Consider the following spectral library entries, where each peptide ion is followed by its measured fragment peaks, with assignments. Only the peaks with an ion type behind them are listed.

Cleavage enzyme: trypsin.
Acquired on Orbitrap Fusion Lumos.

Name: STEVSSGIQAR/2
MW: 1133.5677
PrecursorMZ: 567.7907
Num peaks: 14
161.092 8 a2
171.077 18 b2-H2O
175.119 5 y1
189.088 6 b2
300.119 38 b3-H2O
318.129 16 b3
374.214 10 y3
417.197 6 b4
487.302 6 y4
544.319 23 y5
631.353 34 y6
718.384 100 y7
817.451 33 y8
946.491 28 y9
Estimated probability: 99%

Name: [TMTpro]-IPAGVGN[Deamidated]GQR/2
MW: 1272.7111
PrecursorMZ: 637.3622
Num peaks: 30
175.119 7 y1
226.118 2 int. PAG
286.151 2 y2-NH3
305.214 19 whole tag
325.187 2 int. PAGV
343.172 3 y3-NH3
360.199 100 y3
390.303 35 a1
418.298 72 b1
457.215 10 y4-H2O
458.197 4 y4-NH3
475.225 8 y4
497.237 5 int. PAGVGN[Deamidated]
515.220 4 y5-NH3
532.248 4 y5
586.390 3 b3
628.360 2 precursor-H2O 2+
628.850 1 precursor-NH3 2+
631.314 1 y6
643.411 5 b4
671.309 2 y7-NH3
688.336 5 y7
714.483 2 a5
742.478 4 b5
759.371 3 y8
799.498 3 b6
839.401 7 y9-NH3
856.426 76 y9
914.526 8 b7
971.551 1 b8
Estimated probability: 99%

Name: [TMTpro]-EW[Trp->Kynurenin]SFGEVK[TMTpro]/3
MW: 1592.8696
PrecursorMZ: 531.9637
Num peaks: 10
120.081 28 F immonium
305.215 32 whole tag
434.256 18 b1
451.320 100 y1
550.387 32 y2
624.330 17 b2
693.350 16 b3-H2O
711.363 18 b3
736.450 19 y4
1044.490 12 b6
Estimated probability: 90%

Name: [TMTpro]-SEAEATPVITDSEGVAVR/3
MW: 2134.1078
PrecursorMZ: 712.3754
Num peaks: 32
169.133 35 int. PV-CO
197.128 34 int. PV
201.086 5 int. EA
257.160 3 y2-NH3
274.186 4 y2
298.175 5 int. TPV
305.213 7 whole tag
310.211 8 int. PVI
328.197 3 y3-NH3
345.223 9 y3
392.245 9 b1
501.313 29 y5
521.288 31 b2
574.312 4 b3-H2O
592.324 47 b3
621.836 5 y12 2+
630.355 8 y6
693.371 8 a4
717.387 53 y7
721.367 100 b4
792.404 69 b5
832.413 39 y8
865.456 7 a6
875.440 39 b6-H2O
893.451 60 b6
915.449 6 y9-H2O
933.461 86 y9
1028.538 5 y10-H2O
1046.544 67 y10
1089.572 10 b8
1145.612 17 y11
1242.665 50 y12
Estimated probability: 99%

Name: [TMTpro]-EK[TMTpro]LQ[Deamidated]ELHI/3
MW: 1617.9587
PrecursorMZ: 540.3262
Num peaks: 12
110.071 42 H immonium
251.150 8 y2-H2O
269.160 24 y2
305.215 2 whole tag
380.192 2 int. ELH
382.245 2 y3
433.782 16 b2 2+
434.255 2 b1
490.325 10 b3 2+
554.846 26 b4 2+
619.367 100 b5 2+
675.909 45 b6 2+
Estimated probability: 98%